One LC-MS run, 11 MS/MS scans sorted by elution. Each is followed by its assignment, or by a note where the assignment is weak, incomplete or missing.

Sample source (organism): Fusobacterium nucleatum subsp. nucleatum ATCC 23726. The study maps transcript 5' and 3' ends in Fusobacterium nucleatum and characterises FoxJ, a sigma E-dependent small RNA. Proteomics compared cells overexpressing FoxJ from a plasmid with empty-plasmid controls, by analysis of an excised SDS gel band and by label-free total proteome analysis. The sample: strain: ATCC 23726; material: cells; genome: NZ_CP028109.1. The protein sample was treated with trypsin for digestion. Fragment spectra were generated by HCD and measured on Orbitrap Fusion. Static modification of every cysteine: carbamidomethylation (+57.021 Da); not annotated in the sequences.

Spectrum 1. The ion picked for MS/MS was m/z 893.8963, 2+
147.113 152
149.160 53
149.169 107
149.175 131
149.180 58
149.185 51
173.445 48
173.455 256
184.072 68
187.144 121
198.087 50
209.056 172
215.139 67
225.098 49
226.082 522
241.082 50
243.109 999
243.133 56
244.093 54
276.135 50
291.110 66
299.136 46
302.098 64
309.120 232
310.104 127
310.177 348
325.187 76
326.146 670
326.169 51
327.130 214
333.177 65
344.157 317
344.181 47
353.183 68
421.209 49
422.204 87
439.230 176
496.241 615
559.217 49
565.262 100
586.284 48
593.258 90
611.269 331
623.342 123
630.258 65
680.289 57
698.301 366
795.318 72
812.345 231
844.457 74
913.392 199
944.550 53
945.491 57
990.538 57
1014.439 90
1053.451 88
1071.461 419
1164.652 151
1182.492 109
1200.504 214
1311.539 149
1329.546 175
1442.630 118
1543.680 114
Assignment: NQTLEEGTTNSN[+0.9840]GEYK via the M+1 peak (prob. 85%); else other (prob. 15%)
Identified fragments:
147.113,y1
187.144,internal-TL-CO
215.139,internal-TL
225.098,b2-H2O
226.082,b2-NH3
243.109,b2
243.133,internal-LE
302.098,internal-N[+0.9840]GE
310.177,y2
326.146,b3-H2O
326.169,internal-TLE-H2O
327.130,b3-NH3
344.157,b3
344.181,internal-TLE
421.209,y3-H2O
439.230,b4-H2O
496.241,y4
586.284,b5
593.258,y5-H2O
611.269,y5
680.289,y6-H2O
698.301,y6
795.318,y7-NH3
812.345,y7
913.392,y8
1014.439,y9
1053.451,y10-H2O
1071.461,y10
1182.492,y11-H2O
1200.504,y11
1311.539,y12-H2O
1329.546,y12
1442.630,y13
1543.680,y14

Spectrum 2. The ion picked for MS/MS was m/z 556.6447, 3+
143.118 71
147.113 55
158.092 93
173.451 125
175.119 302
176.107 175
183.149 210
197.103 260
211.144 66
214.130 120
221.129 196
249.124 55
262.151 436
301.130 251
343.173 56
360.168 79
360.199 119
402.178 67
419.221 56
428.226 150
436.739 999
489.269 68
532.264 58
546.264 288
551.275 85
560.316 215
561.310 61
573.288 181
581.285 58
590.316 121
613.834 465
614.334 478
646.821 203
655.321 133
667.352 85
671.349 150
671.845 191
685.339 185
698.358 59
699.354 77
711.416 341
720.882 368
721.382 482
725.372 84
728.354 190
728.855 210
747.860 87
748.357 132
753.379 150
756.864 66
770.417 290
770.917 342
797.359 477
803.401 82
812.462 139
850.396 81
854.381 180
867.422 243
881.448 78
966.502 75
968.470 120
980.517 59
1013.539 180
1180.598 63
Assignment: KVVN[+0.9840]GRPIGADALNSR (prob. 90%)
Identified fragments:
158.092,y1-NH3
175.119,y1
211.144,b2-NH3
262.151,y2
428.226,internal-VN[+0.9840]GR
560.316,y5
613.834,y12^2+
614.334,y12^2+ M+1
671.349,y13^2+
671.845,y13^2+ M+1
720.882,y14^2+
721.382,y14^2+ M+1
770.417,y15^2+
770.917,y15^2+ M+1
803.401,y8
1013.539,y10

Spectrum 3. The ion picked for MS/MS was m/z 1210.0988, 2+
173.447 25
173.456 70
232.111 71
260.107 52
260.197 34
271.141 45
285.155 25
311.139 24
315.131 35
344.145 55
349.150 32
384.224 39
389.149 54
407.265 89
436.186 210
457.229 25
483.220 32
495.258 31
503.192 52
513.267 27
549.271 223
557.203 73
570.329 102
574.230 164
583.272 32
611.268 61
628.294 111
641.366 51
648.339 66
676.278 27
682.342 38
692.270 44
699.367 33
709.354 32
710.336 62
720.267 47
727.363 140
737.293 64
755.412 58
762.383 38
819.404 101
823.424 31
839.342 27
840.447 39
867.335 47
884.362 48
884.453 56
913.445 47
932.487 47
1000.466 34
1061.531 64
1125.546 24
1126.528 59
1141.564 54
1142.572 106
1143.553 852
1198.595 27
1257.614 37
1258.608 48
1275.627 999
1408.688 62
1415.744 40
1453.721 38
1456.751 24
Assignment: no peptide assigned

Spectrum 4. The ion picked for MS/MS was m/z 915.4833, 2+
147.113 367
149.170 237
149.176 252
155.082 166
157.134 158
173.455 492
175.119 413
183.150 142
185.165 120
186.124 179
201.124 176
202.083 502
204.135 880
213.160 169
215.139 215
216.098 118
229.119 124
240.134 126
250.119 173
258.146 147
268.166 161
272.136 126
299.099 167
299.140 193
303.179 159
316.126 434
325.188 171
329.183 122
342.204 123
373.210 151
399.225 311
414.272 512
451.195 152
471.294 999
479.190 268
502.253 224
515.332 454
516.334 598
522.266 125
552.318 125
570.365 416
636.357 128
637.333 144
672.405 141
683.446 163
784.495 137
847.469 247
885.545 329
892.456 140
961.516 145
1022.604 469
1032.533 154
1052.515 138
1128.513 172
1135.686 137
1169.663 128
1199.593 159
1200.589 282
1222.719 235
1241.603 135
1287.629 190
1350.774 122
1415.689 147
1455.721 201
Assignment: SNNYQSIHTTIVGPLGK via the M+1 peak (prob. 99%)
Identified fragments:
147.113,y1
155.082,internal-GP
185.165,internal-IV-CO
186.124,y2-H2O
201.124,internal-SI
202.083,b2
204.135,y2
213.160,internal-IV
215.139,internal-TI
216.098,internal-QS
268.166,internal-GPL
299.099,b3-NH3
316.126,b3
325.188,internal-GPLG
329.183,internal-QSI
414.272,y4
451.195,a4
471.294,y5
479.190,b4
570.365,y6
683.446,y7
784.495,y8
885.545,y9
1022.604,y10
1128.513,b10-H2O
1135.686,y11
1222.719,y12
1241.603,b11-H2O
1350.774,y13
1415.689,b13

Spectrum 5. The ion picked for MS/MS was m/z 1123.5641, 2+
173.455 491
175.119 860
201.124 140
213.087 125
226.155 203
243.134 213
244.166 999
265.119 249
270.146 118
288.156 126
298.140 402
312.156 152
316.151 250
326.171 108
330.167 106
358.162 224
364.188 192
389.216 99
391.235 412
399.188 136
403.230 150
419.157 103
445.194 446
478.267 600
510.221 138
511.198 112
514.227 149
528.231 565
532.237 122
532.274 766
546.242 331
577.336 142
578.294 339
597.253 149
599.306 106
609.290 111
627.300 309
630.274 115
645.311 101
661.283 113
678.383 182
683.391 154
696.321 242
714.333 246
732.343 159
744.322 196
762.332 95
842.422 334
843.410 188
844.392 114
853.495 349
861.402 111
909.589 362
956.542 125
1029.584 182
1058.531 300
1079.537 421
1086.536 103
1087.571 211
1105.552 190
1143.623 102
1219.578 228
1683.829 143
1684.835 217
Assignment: KLVTDN[+0.9840]GEEVIEEEATVQNK (prob. 30%); else KLVTDNGEEVIEEEATVQNK via the M+1 peak (prob. 15%); else VNGPNTMPFVAAKTAEINTDR (prob. 5%); else other (prob. 50%)
Identified fragments for the first candidate:
389.216,y3
1058.531,a10
1086.536,b10

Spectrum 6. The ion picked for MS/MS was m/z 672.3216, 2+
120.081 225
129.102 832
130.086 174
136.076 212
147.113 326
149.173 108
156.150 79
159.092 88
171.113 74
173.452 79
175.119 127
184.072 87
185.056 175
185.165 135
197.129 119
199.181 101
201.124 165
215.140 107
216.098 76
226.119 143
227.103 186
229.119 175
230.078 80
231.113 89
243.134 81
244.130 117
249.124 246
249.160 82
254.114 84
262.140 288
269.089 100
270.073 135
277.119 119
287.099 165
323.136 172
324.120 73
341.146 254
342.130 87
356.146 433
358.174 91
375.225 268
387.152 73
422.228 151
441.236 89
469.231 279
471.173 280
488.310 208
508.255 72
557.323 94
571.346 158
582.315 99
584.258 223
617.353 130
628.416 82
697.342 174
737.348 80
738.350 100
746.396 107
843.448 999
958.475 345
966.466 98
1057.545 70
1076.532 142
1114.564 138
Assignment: NN[+0.9840]GVDPEEILDK (prob. 85%); else N[+0.9840]NGVDPEEILDK (prob. 15%)
The peaks do not settle the modification site.
Identified fragments for the first candidate:
129.102,y1-H2O
130.086,y1-NH3
147.113,y1
230.078,b2
244.130,y2-H2O
262.140,y2
269.089,b3-H2O
270.073,b3-NH3
287.099,b3
324.120,internal-DPE-H2O
342.130,internal-DPE
356.146,internal-PEE
375.225,y3
387.152,internal-N[+0.9840]GVD
422.228,y7^2+
469.231,internal-PEEI
471.173,internal-DPEE
488.310,y4
582.315,internal-PEEIL
617.353,y5
697.342,internal-PEEILD
746.396,y6
843.448,y7
958.475,y8
1057.545,y9
1114.564,y10

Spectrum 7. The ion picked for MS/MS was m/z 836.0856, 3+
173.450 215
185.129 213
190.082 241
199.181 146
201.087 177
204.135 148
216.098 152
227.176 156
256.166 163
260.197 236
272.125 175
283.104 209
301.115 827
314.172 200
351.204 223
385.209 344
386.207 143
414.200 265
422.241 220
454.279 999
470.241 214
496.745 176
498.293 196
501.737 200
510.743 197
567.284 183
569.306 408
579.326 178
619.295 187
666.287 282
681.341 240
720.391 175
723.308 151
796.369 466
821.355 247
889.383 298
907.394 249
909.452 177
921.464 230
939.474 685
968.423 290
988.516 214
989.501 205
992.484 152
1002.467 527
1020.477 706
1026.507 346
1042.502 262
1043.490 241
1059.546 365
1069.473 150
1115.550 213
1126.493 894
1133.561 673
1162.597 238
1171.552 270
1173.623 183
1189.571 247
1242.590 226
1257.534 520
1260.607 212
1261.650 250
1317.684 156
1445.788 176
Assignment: EAEAHQGPSIIIAYSPCIN[+0.9840]HGIK (prob. 95%)
Identified fragments:
185.129,internal-IA
199.181,internal-II-CO
201.087,b2
227.176,internal-II
260.197,y2
272.125,internal-AEA
454.279,y4
470.241,y8^2+
501.737,b10-H2O^2+
510.743,b10^2+
567.284,b11^2+
569.306,y5
666.287,b6
723.308,b7
889.383,b9-H2O
907.394,b9
939.474,y8
992.484,a10
1002.467,b10-H2O
1020.477,b10
1026.507,y9
1115.550,b11-H2O
1133.561,b11
1171.552,y10-H2O
1189.571,y10
1242.590,y11-H2O
1260.607,y11
1317.684,b13

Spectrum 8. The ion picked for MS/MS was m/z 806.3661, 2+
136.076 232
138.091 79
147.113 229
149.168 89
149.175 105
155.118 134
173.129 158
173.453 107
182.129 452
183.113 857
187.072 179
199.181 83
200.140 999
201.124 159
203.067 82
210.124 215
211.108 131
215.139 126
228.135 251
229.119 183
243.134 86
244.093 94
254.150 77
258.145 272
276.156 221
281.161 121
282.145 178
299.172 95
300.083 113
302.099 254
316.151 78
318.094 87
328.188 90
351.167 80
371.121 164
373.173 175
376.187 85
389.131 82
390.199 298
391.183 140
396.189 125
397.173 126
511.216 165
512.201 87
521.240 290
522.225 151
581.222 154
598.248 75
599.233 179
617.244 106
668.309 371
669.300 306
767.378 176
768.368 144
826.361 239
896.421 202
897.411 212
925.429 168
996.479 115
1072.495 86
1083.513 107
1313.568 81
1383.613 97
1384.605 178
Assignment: QVADDSVEVFMN[+0.9840]EK (prob. 98%)
Identified fragments:
147.113,y1
187.072,internal-AD
200.140,a2
201.124,internal-VE-CO
203.067,internal-DS
210.124,b2-H2O
211.108,b2-NH3
228.135,b2
229.119,internal-VE
258.145,y2-H2O
276.156,y2
281.161,b3-H2O
282.145,b3-NH3
299.172,b3
300.083,internal-DDS-H2O
302.099,internal-ADD
316.151,internal-SVE
318.094,internal-DDS
328.188,internal-VEV
373.173,y3-H2O
376.187,internal-EVF
389.131,internal-ADDS
391.183,y3
396.189,b4-H2O
397.173,b4-NH3
511.216,b5-H2O
512.201,b5-NH3
522.225,y4
598.248,b6-H2O
599.233,b6-NH3
669.300,y5
768.368,y6
826.361,b8-H2O
897.411,y7
925.429,b9-H2O
996.479,y8
1072.495,b10-H2O
1083.513,y9
1313.568,y11
1384.605,y12

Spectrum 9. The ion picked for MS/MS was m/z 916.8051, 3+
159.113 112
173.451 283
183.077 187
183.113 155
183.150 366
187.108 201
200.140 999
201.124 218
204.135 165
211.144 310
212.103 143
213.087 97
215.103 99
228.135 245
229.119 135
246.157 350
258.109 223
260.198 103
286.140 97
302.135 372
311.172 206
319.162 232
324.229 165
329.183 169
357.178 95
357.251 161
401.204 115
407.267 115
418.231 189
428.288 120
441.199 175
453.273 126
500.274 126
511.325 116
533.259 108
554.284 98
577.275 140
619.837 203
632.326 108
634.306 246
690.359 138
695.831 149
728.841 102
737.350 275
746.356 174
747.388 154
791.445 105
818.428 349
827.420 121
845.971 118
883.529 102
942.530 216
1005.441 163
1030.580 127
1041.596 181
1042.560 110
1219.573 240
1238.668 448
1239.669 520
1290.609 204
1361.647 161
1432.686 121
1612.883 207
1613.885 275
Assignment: NIPN[+0.9840]GVAHIHSTFNNTIVAITDVDGK (prob. 60%); else NIPNGVAHIHSTFN[+0.9840]NTIVAITDVDGK (prob. 10%); else NIPNGVAHIHSTFNN[+0.9840]TIVAITDVDGK (prob. 10%); else N[+0.9840]IPNGVAHIHSTFNNTIVAITDVDGK (prob. 5%); else other (prob. 15%)
The peaks do not settle the modification site.
Identified fragments for the first candidate:
187.108,y2-NH3
200.140,a2
204.135,y2
228.135,b2
302.135,y3-NH3
311.172,internal-NTI-H2O
319.162,y3
329.183,internal-NTI
401.204,y4-NH3
418.231,y4
533.259,y5
577.275,internal-PN[+0.9840]GVAH
634.306,y6
747.388,y7
818.428,y8
1030.580,y10

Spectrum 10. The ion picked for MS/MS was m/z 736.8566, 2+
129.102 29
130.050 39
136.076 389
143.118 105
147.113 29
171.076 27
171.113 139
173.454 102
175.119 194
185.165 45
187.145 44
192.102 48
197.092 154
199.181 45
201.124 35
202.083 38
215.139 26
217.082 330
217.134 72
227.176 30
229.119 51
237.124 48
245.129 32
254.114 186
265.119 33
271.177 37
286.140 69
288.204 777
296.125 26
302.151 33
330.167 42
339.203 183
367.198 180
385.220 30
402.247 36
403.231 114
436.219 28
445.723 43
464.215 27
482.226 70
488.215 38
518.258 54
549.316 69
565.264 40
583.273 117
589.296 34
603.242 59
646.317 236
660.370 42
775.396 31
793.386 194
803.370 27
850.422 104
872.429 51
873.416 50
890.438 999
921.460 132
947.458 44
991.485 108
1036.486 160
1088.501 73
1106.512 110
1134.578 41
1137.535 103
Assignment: VN[-17.0265]GLDTPFGADDIR (prob. 75%); else other (prob. 25%)
Identified fragments:
143.118,internal-GL-CO
171.113,internal-GL
175.119,y1
197.092,b2
201.124,internal-LD-CO
217.082,internal-DT
217.134,internal-PF-CO
229.119,internal-LD
245.129,internal-PF
254.114,b3
271.177,y2-NH3
286.140,internal-GLD
288.204,y2
302.151,internal-PFG
330.167,internal-LDT
339.203,a4
367.198,b4
385.220,y3-H2O
403.231,y3
445.723,y8^2+
464.215,b5-H2O
482.226,b5
488.215,internal-PFGAD
518.258,y4
565.264,b6-H2O
583.273,b6
589.296,y5
603.242,internal-PFGADD
646.317,y6
793.386,y7
872.429,y8-H2O
873.416,y8-NH3
890.438,y8
991.485,y9
1088.501,y10-H2O
1106.512,y10

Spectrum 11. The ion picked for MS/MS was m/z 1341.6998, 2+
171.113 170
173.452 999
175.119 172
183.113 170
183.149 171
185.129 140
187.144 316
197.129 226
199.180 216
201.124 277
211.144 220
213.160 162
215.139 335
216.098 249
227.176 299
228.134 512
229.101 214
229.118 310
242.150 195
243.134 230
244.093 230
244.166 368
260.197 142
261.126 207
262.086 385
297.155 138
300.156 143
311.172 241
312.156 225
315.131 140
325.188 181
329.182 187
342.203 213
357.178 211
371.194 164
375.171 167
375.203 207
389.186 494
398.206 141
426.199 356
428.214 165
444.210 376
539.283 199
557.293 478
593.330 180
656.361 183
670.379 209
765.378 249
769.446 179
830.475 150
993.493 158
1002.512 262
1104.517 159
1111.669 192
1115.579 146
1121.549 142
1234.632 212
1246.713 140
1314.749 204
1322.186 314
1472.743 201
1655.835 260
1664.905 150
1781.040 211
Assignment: M[+15.9949]LQLFGDVATELLIQLDGDEGLFK via the M+1 peak (prob. 85%); else other (prob. 15%)
Identified fragments:
197.129,b2-CH4SO
261.126,b2
325.188,b3-CH4SO
389.186,b3
593.330,y5
765.378,y7
993.493,y9
1104.517,y10-NH3
1121.549,y10
1234.632,y11